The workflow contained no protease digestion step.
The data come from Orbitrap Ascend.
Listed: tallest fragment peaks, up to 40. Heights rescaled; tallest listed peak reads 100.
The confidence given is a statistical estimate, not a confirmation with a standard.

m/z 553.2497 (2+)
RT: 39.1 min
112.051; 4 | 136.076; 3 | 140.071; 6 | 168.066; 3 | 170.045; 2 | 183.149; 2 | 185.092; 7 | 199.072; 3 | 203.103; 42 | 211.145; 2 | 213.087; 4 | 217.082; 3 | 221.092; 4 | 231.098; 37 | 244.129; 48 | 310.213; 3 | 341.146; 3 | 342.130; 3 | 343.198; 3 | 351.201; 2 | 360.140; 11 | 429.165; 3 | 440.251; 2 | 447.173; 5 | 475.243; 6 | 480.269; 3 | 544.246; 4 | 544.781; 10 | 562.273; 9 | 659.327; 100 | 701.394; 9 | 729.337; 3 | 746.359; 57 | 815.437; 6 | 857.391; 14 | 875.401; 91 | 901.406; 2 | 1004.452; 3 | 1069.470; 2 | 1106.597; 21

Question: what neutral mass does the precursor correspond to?
Subtract 1.00728 from the m/z and multiply the result by 2: 1104.485 Da.

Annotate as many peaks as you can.
475.243 y(4), 562.273 y(5), 659.327 y(6), 746.359 y(7), 875.401 y(8), 1004.452 y(9), 231.098 b(2), 360.140 b(3), 447.173 b(4), 901.406 b(9), 729.337 y(7)-NH3, 857.391 y(8)-H2O, 213.087 b(2)-H2O, 342.130 b(3)-H2O, 429.165 b(4)-H2O, 203.103 a(2), 544.246 precursor-H2O++, 185.092 int(SP), 199.072 int(ES-H2O), 217.082 int(ES)

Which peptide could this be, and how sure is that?
  TEESPSGRGW - 0.99

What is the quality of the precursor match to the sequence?
Theoretical m/z 553.2491; mass error +1.1 ppm.

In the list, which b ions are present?
b2, b3, b4 and b9.